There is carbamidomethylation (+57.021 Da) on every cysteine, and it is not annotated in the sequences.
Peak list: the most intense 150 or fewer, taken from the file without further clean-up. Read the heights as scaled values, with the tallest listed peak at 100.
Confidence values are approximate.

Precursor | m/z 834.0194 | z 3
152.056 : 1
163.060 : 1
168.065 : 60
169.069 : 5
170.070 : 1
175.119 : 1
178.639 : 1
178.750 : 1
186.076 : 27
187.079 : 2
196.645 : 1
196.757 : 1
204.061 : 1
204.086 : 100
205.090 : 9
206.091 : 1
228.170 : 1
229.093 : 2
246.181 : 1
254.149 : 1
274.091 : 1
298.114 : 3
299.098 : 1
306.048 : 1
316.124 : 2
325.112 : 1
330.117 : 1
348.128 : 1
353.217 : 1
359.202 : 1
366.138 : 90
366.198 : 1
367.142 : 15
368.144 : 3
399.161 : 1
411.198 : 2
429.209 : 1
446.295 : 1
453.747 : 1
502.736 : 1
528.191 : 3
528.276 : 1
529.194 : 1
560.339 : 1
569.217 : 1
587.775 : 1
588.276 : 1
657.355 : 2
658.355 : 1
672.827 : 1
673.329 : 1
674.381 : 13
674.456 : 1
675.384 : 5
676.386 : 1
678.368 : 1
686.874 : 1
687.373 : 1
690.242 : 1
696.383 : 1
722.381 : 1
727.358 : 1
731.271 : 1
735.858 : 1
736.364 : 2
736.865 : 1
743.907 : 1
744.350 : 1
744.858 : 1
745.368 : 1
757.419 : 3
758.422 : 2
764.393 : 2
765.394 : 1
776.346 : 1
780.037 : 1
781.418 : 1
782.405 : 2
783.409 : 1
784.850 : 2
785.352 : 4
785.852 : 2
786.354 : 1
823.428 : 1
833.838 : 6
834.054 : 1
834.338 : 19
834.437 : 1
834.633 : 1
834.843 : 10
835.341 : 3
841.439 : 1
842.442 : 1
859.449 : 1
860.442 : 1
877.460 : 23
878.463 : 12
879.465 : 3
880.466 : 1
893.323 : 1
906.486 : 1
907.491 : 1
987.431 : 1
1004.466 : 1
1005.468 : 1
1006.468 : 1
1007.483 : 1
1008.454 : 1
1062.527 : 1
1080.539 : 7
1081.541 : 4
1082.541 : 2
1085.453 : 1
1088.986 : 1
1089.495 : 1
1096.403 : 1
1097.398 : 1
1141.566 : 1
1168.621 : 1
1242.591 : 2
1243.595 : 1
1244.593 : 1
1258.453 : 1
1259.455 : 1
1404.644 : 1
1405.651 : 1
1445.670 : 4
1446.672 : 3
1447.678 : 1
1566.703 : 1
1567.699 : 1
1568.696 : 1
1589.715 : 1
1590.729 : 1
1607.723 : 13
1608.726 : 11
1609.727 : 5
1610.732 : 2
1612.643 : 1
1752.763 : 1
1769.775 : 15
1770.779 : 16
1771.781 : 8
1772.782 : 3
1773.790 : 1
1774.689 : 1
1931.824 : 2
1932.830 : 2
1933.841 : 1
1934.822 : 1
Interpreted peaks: 246.181 y2; 446.295 y4; 229.093 b3; 429.209 b5; 228.170 y2-H2O; 411.198 b5-H2O; 168.065 ox HexNAc-2H2O; 186.076 ox HexNAc-H2O; 204.086 ox HexNAc; 366.138 ox HexHexNAc; 528.191 ox Hex2HexNAc; 674.381 Y0; 877.460 Y1; 1080.539 Y2; 1242.591 Y3; 1404.644 Y4; 169.069 ox HexNAc-2H2O 13C; 170.070 ox HexNAc-2H2O 13C2; 187.079 ox HexNAc-H2O 13C; 205.090 ox HexNAc 13C; 206.091 ox HexNAc 13C2; 367.142 ox HexHexNAc 13C; 368.144 ox HexHexNAc 13C2; 529.194 ox Hex2HexNAc 13C; 675.384 Y0 13C; 676.386 Y0 13C2; 878.463 Y1 13C; 879.465 Y1 13C2; 880.466 Y1 13C3; 1081.541 Y2 13C; 1082.541 Y2 13C2; 1243.595 Y3 13C; 1244.593 Y3 13C2; 1405.651 Y4 13C
Rank 1: GGN(HexNAc5Hex5)LSVK
Reliability: 90%
Formula: C98H166N14O60
Calculated monoisotopic mass: 2499.0369 Da
Mass error: -0.2 ppm
Share of listed intensity explained: 65%
Bonds covered: 2 of 6
Order not fixed by the main ion series: G1-N3, L4-S5, V6-K7

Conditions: The digestion used trypsin. Ions fragmented via HCD.